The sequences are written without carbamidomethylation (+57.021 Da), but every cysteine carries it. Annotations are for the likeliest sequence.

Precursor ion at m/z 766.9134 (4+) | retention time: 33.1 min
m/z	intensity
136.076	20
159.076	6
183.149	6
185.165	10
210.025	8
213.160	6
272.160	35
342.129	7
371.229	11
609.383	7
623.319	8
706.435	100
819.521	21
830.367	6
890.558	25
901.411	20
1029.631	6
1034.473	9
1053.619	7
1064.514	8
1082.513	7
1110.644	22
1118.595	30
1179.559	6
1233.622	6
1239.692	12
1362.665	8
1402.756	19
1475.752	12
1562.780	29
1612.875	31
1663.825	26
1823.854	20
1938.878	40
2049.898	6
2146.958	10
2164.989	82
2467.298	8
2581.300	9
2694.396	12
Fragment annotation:
| m/z | ion |
|---|---|
| 136.076 | imm. Y |
| 159.076 | b2 |
| 185.165 | internal IV-CO |
| 213.160 | internal IV |
| 272.160 | b3 |
| 371.229 | b4 |
| 609.383 | y5 |
| 706.435 | y6 |
| 819.521 | y7 |
| 890.558 | y8 |
| 1053.619 | y9 |
| 1110.644 | y10 |
| 1239.692 | y11 |
| 1402.756 | y12 |
| 1612.875 | y14 |
| 2581.300 | y24 |
| 2694.396 | y25 |
Best match: TGIVLDSGDGVTHTVPIYEGYALPHAILR [very likely]
PTMs: none; Molecular formula: C139H218N36O42; Theoretical neutral mass: 3063.6029 Da; Mass error: +7.0 ppm; Cleavages seen: 13 of 28; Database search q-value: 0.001

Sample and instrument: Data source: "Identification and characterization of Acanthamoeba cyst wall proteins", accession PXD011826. Sample origin: Acanthamoeba castellanii str. Neff. The sample: strain: Neff; material: purified mature cyst walls. The protease used was trypsin.